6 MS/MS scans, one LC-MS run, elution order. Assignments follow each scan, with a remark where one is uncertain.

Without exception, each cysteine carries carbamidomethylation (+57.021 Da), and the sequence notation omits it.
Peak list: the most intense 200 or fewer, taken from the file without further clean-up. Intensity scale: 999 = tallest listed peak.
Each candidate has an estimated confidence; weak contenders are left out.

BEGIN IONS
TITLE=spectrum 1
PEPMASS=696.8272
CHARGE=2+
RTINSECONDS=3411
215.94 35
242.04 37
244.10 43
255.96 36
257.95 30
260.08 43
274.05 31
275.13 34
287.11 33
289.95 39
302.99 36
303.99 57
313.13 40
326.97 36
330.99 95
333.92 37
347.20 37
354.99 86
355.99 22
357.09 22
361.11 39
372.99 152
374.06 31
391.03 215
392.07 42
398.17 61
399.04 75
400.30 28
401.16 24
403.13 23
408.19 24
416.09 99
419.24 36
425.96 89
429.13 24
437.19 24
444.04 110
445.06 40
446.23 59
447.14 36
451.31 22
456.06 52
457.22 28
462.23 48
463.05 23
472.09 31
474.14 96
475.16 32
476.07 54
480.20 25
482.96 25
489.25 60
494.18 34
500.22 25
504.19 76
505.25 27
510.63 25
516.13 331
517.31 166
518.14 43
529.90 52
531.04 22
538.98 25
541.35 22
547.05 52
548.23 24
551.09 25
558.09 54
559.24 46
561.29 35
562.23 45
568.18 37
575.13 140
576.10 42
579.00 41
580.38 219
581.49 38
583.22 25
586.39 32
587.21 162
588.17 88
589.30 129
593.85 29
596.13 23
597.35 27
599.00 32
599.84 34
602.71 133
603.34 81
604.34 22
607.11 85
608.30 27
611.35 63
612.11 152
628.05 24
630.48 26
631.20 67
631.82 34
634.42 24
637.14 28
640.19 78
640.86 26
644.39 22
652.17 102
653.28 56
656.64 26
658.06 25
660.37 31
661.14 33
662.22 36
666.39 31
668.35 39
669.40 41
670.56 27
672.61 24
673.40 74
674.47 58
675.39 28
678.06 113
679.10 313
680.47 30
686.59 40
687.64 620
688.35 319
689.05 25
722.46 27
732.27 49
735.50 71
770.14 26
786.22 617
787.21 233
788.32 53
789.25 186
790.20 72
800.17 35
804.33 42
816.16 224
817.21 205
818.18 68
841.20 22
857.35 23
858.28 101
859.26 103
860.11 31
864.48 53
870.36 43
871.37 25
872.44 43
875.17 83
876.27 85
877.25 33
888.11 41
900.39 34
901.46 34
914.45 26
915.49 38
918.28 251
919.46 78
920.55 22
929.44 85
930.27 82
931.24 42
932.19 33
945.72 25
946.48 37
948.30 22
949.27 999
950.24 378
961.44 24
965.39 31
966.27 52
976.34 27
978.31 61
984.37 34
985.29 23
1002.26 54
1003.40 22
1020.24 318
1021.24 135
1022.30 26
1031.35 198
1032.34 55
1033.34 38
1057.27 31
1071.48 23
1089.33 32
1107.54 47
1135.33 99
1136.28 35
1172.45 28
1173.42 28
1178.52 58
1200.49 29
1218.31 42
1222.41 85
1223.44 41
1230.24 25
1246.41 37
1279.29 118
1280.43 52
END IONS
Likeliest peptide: IGSDAYN(-17.03)QGLSER
Confidence: leaning
Close rivals: IGSDAYNQ(-17.03)GLSER (doubtful)
Fragment ions for the leading candidate: 303.99 = y2, 391.03 = y3, 504.19 = y4, 786.22 = y7, 949.27 = y8, 1020.24 = y9, 1135.33 = y10, 1222.41 = y11, 612.11 = y11^2, 1279.29 = y12, 257.95 = b3, 372.99 = b4, 444.04 = b5, 607.11 = b6, 1089.33 = b11, 1218.31 = b12, 354.99 = b4-H2O, 425.96 = b5-H2O, 416.09 = a5, 687.64 = parent-H2O^2, 355.99 = b4-H2O+i, 392.07 = y3+i, 445.06 = b5+i, 505.25 = y4+i, 608.30 = b6+i, 787.21 = y7+i, 950.24 = y8+i, 1021.24 = y9+i, 1136.28 = y10+i, 1223.44 = y11+i, 1280.43 = y12+i

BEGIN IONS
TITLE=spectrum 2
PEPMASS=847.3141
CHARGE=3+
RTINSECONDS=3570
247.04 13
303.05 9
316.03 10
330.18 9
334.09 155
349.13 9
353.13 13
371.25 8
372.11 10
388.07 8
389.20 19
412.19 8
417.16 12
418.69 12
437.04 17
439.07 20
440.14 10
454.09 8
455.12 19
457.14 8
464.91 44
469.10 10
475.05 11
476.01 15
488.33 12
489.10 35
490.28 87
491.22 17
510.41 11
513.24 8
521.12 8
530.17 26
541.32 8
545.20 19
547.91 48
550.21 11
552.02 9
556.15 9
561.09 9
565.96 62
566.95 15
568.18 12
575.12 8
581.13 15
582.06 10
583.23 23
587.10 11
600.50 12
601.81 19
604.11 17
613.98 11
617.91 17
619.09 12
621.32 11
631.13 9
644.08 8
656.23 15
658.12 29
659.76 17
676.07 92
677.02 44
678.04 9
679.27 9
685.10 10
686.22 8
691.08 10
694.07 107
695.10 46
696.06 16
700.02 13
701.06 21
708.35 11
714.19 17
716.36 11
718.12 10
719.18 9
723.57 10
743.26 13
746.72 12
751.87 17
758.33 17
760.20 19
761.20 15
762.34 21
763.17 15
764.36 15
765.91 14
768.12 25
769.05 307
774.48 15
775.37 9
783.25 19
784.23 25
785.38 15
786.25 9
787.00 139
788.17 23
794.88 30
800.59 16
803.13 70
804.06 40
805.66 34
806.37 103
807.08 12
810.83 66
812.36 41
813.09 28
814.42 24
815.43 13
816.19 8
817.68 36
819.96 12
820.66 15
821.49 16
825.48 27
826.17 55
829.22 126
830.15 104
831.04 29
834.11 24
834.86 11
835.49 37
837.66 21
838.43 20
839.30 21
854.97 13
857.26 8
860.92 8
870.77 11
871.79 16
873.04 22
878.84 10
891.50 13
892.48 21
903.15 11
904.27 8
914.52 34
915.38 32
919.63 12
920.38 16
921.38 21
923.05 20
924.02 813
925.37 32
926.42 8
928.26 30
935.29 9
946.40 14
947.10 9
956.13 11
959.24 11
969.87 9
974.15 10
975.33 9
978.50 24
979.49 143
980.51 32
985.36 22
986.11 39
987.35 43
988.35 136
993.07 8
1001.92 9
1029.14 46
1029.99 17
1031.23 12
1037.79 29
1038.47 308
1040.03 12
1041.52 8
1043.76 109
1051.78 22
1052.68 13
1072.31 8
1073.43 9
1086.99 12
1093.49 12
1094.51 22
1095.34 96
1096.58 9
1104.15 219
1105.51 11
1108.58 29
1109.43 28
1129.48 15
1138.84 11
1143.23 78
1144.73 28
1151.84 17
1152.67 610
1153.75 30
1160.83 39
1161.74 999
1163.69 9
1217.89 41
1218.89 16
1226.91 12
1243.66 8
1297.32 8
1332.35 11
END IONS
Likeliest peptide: SMDMTQPEGEHSAHEGM(+15.99)EGMDMS
Confidence: tentative
Close rivals: SMDMTQPEGEHSAHEGMEGM(+15.99)DMS (tentative); SMDMTQPEGEHSAHEGMEGMDM(+15.99)S (doubtful)
Fragment ions for the leading candidate: 873.04 = y8, 810.83 = y15^2, 924.02 = y17^2, 988.35 = y18^2, 1038.47 = y19^2, 1104.15 = y20^2, 1161.74 = y21^2, 334.09 = b3, 565.96 = b5, 694.07 = b6, 1152.67 = b21^2, 676.07 = b6-H2O, 806.37 = b22-H2O^3, 566.95 = b5+i, 695.10 = b6+i

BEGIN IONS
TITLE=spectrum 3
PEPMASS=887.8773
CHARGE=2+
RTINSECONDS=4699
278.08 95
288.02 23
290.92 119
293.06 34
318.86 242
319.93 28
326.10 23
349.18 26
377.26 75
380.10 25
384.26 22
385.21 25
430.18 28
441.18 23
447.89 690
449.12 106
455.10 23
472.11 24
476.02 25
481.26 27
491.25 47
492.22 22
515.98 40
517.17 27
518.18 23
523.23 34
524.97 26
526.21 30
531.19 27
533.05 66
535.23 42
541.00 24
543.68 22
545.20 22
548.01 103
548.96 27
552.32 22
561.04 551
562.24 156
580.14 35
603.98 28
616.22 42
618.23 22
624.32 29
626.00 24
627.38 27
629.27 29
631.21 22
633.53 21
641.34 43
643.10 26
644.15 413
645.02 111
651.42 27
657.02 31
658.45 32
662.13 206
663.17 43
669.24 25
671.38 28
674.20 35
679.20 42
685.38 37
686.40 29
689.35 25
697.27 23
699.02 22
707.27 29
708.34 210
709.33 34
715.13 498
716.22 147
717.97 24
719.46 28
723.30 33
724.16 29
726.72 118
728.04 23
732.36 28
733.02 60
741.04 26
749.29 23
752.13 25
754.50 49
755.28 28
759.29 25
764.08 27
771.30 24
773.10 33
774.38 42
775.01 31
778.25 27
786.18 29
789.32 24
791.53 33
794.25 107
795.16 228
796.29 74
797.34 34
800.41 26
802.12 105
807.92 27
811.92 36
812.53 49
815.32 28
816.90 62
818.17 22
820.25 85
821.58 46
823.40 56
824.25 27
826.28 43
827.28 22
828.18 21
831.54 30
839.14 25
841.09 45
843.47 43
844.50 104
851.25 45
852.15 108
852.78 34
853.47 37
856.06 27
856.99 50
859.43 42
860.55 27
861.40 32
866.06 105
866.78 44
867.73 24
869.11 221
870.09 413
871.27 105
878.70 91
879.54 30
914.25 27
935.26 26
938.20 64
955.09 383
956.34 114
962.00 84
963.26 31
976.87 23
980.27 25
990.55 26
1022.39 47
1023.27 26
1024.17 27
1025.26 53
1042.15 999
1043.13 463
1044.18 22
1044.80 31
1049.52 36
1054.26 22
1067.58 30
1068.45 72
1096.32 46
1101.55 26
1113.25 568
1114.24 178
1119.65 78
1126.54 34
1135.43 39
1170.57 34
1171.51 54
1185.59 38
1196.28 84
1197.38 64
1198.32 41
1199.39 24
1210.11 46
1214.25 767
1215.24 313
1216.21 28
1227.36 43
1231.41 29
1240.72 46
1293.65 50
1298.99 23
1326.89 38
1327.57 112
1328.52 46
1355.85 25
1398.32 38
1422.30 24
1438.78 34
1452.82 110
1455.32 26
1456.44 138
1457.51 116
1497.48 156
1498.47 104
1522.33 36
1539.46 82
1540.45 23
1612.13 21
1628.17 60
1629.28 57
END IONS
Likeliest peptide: (+26.02)-YEEITASCSCGNVMK
Confidence: fairly confident
Close rivals: n/a
Fragment ions: 278.08 = y2, 548.01 = y5, 708.34 = y6, 795.16 = y7, 955.09 = y8, 1042.15 = y9, 1113.25 = y10, 1214.25 = y11, 1327.57 = y12, 1456.44 = y13, 318.86 = b2, 447.89 = b3, 561.04 = b4, 662.13 = b5, 820.25 = b7, 980.27 = b8, 1227.36 = b10, 1398.32 = b12, 1497.48 = b13, 1196.28 = y11-H2O, 644.15 = b5-H2O, 715.13 = b6-H2O, 802.12 = b7-H2O, 290.92 = a2, 533.05 = a4, 878.70 = parent-H2O^2, 548.96 = y5+i, 562.24 = b4+i, 645.02 = b5-H2O+i, 663.17 = b5+i, 709.33 = y6+i, 716.22 = b6-H2O+i, 796.29 = y7+i, 1043.13 = y9+i, 1114.24 = y10+i, 1197.38 = y11-H2O+i, 1215.24 = y11+i, 1328.52 = y12+i, 1457.51 = y13+i, 1498.47 = b13+i

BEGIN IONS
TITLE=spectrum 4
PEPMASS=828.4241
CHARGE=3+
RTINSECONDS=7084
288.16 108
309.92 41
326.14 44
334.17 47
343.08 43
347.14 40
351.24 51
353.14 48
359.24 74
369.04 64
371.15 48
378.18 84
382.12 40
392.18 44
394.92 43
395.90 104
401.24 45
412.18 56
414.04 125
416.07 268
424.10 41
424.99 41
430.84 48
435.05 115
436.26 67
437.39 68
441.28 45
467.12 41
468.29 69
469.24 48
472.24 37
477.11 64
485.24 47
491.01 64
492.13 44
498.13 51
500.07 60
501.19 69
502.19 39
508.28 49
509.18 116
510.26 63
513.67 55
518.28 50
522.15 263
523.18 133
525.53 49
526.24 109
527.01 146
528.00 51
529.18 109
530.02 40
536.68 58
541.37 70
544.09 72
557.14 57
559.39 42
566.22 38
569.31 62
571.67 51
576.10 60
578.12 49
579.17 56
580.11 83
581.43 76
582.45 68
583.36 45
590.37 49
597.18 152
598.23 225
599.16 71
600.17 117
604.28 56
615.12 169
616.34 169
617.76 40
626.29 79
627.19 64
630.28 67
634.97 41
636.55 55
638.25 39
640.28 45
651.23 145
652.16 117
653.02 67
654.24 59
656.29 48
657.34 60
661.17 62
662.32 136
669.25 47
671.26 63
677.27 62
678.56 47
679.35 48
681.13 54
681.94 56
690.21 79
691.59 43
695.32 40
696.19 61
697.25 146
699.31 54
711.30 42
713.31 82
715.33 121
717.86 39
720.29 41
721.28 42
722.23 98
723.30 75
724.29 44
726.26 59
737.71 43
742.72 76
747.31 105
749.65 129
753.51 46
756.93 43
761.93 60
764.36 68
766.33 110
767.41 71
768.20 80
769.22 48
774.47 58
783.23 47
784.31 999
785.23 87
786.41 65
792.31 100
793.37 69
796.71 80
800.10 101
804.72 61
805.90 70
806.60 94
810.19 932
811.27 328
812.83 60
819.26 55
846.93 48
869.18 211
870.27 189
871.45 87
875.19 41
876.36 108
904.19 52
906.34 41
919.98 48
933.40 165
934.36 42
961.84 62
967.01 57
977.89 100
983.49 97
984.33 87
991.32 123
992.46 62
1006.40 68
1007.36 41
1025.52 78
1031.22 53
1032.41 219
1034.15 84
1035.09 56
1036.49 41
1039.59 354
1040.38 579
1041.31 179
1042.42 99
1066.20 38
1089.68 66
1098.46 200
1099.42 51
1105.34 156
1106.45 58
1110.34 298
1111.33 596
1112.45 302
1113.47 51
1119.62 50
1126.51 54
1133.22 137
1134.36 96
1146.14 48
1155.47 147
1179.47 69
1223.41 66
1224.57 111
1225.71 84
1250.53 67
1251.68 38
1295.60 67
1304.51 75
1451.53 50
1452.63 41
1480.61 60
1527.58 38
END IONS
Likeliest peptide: LTAHPDVQAVFAQNDEM(+15.99)ALGALR
Confidence: confident
Close rivals: n/a
Fragment ions: 288.16 = y2, 416.07 = y4, 529.18 = y5, 600.17 = y6, 747.31 = y7, 876.36 = y8, 991.32 = y9, 1105.34 = y10, 1304.51 = y12, 1451.53 = y13, 933.40 = b9, 1032.41 = b10, 1179.47 = b11, 1250.53 = b12, 869.18 = b16^2, 977.89 = b18^2, 1098.46 = b21^2, 1155.47 = b22^2, 530.02 = y5+i, 934.36 = b9+i, 992.46 = y9+i, 1106.45 = y10+i, 1251.68 = b12+i, 1452.63 = y13+i

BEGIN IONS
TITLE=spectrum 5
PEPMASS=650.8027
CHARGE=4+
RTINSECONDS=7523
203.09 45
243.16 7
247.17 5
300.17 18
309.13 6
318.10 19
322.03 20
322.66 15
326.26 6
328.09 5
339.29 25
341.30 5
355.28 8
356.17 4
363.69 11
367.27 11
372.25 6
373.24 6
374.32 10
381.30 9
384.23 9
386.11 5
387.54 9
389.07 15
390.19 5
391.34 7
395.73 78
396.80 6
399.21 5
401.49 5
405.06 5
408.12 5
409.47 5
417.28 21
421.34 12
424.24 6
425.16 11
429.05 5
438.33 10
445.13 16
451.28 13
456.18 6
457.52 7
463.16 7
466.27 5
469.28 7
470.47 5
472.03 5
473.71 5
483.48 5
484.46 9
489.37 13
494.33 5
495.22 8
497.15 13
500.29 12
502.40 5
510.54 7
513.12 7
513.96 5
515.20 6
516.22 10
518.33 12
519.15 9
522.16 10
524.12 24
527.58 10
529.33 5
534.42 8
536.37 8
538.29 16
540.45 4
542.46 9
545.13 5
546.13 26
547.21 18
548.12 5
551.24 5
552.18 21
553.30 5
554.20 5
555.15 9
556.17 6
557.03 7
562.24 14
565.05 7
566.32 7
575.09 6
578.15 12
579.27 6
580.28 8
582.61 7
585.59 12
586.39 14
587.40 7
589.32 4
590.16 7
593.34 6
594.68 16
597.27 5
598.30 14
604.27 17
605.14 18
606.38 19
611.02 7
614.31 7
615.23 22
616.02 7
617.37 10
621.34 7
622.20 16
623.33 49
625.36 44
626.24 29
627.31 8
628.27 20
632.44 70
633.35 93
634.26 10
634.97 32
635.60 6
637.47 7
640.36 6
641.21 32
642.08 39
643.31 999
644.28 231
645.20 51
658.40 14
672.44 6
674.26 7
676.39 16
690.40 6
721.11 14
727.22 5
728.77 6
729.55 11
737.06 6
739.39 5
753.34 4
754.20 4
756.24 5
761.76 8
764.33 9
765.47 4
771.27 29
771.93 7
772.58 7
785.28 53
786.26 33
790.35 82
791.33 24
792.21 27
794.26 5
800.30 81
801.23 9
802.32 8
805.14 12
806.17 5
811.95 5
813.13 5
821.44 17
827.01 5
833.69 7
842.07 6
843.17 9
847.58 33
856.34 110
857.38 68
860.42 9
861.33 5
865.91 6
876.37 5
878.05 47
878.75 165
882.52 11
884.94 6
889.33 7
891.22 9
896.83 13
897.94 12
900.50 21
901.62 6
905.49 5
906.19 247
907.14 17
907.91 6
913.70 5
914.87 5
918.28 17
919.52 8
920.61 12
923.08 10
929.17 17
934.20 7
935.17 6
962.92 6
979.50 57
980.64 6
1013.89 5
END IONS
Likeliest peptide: TTDVTGTIELPEGVEMVM(+15.99)PGDNIK + a calcium ion in place of two protons (+37.947 Da) (site open)
Confidence: fairly confident
Close rivals: n/a
Fragment ions: 546.13 = y5, 643.31 = y6, 790.35 = y7, 785.28 = y14^2, 203.09 = b2, 417.28 = b4, 856.34 = b16^2, 979.50 = b18^2, 625.36 = y6-H2O, 771.27 = b8-H2O, 900.50 = b9-H2O, 906.19 = b17^2 or y16^2, 644.28 = y6+i, 791.33 = y7+i, 901.62 = b9-H2O+i

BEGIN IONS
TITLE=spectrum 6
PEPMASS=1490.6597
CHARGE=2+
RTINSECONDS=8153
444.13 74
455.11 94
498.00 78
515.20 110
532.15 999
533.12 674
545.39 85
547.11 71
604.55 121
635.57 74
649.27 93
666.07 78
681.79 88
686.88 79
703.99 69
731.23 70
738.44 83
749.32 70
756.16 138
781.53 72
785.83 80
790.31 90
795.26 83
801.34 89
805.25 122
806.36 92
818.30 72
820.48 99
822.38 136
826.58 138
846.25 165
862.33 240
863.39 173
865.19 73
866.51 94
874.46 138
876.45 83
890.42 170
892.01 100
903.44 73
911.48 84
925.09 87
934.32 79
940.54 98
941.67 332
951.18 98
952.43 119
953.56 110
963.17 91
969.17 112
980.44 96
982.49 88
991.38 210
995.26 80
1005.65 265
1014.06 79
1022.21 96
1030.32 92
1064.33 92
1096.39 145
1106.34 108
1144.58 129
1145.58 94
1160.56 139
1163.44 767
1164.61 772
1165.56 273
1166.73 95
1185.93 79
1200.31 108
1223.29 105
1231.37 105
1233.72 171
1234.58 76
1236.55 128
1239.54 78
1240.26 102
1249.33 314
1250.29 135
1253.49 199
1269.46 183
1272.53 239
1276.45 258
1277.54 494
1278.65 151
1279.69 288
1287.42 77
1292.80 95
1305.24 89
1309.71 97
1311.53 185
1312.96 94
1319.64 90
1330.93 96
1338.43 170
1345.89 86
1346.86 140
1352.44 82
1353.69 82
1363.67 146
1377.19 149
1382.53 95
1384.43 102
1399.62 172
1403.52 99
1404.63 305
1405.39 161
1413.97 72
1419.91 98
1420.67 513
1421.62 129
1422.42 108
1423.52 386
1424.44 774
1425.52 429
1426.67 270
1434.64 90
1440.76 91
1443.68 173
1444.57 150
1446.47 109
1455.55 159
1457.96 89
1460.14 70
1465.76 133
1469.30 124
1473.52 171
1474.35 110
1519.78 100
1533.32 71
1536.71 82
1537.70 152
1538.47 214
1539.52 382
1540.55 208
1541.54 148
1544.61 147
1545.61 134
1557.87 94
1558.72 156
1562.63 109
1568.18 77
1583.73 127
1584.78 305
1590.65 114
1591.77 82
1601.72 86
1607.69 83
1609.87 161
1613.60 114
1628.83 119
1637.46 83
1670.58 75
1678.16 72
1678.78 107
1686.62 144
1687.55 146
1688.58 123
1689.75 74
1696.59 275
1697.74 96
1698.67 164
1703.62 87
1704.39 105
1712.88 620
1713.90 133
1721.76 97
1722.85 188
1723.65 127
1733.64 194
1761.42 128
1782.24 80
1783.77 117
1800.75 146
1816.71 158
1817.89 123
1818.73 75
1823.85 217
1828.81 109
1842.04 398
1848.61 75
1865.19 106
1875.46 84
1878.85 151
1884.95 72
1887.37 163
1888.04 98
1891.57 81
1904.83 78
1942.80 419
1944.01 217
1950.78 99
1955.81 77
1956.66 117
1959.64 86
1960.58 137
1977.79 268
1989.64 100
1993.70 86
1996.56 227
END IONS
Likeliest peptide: SCDMTQVSADYN(+0.98)ALFIGDECAVPPYR
Confidence: tentative
Close rivals: SCDMTQVSADYNALFIGDECAVPPYR with an M+1 precursor (tentative); SCDMTQ(+0.98)VSADYNALFIGDECAVPPYR (doubtful)
Fragment ions for the leading candidate: 532.15 = y4, 862.33 = y7, 991.38 = y8, 1106.34 = y9, 1163.44 = y10, 1276.45 = y11, 1423.52 = y12, 1536.71 = y13, 1607.69 = y14, 1722.85 = y15, 1989.64 = b18, 1590.65 = y14-NH3, 934.32 = y16-H2O^2, 805.25 = b7-NH3, 963.17 = b9-NH3, 1240.26 = b11-H2O, 1539.52 = b14-H2O, 1540.55 = b14-H2O+i, 1591.77 = y14-NH3+i, 1723.65 = y15+i

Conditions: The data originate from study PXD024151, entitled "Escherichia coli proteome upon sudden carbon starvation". Source organism: Escherichia coli. Conditions of this sample: material: cells. Protease: trypsin. Peptides were fragmented with CID and the spectra were recorded on LTQ Orbitrap Elite. Fragment tolerance: 0.5 m/z.